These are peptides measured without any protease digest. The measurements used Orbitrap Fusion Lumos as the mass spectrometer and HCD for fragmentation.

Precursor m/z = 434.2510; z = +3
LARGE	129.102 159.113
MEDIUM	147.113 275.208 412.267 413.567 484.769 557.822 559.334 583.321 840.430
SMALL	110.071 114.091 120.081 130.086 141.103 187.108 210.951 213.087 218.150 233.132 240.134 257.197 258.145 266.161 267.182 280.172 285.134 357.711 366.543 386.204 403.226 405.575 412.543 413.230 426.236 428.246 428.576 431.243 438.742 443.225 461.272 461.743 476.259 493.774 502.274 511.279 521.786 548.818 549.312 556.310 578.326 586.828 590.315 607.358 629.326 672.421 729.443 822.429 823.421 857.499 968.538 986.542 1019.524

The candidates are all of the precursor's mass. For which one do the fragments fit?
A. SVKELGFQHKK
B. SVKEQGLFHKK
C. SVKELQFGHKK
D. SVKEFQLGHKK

B, peptide SVKEQGLFHKK.

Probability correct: 99%
Peak annotations: immonium H (110.071); immonium F (120.081); y1-H2O (129.102); y1-NH3 (130.086); y1 (147.113); a2 (159.113); b2 (187.108); internal-KE-H2O (240.134); y2-H2O (257.197); internal-KE (258.145); internal-HK (266.161); y2 (275.208); y4(2+) (280.172); internal-FH (285.134); internal-KEQ (386.204); y3 (412.267); internal-FHK (413.230); b4-H2O (426.236); precursor-H2O(3+) (428.246); precursor-NH3(3+) (428.576); internal-KEQG (443.225); y8-H2O(2+) (484.769); y8(2+) (493.774); y9-H2O(2+) (548.818); y9-NH3(2+) (549.312); y9(2+) (557.822); y4 (559.334); y10(2+) (607.358); b6 (629.326); y5 (672.421); y6 (729.443); y7 (857.499); y8-H2O (968.538); y8 (986.542)